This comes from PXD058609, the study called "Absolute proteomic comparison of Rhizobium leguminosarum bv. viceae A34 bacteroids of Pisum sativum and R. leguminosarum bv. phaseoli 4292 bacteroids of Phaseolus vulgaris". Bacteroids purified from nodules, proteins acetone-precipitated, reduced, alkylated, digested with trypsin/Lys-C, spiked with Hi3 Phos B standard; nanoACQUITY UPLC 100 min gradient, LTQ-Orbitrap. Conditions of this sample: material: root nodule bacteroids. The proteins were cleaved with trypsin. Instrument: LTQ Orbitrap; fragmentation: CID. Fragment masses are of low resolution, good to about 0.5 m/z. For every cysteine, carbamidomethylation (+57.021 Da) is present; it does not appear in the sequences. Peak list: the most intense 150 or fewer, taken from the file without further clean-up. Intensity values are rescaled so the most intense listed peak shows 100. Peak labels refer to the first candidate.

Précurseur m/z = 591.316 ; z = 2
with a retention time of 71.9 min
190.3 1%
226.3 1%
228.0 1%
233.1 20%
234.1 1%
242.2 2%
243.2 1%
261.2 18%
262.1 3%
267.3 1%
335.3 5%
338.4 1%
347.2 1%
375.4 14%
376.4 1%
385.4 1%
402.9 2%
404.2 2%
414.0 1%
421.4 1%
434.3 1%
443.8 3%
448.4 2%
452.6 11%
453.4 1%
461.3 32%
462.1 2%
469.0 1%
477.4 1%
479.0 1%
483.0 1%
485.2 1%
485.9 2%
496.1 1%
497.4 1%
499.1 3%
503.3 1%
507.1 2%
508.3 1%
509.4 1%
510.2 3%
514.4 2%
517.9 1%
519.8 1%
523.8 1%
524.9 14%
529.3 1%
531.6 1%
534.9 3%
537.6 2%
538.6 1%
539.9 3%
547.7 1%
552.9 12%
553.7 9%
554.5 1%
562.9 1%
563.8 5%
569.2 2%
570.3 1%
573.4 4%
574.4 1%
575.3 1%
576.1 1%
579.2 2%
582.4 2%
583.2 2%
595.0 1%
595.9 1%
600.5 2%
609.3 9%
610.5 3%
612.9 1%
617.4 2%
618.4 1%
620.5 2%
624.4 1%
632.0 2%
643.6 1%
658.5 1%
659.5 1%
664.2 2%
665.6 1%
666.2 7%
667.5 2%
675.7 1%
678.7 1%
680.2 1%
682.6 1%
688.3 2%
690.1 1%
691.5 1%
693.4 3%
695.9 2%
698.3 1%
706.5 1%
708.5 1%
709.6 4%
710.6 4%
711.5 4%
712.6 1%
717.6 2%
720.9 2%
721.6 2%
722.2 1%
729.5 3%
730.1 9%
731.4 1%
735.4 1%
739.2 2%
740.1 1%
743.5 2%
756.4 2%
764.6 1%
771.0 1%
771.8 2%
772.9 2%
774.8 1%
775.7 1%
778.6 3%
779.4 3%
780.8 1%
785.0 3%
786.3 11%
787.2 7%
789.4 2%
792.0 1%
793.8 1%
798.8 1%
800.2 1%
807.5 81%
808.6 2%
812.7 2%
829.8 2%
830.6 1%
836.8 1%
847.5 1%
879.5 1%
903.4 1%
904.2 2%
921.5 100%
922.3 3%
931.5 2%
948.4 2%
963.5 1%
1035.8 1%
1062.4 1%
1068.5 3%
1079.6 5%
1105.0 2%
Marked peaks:
335.3: y3
448.4: y4
710.6: y6
807.5: y7
921.5: y8
461.3: y8 2+
1068.5: y9
534.9: y9 2+
261.2: b2
375.4: b3
693.4: y6-NH3
789.4: y7-H2O
452.6: y8-H2O 2+
569.2: b5-H2O
233.1: a2
376.4: b3 13C
808.6: y7 13C
Putative IDs:
  LFNPDFLTSK	0.99
Modified residues: none
Chemical formula: C56H84N12O16
Calculated mass: 1180.6128 Da
Bond coverage: 6 of 9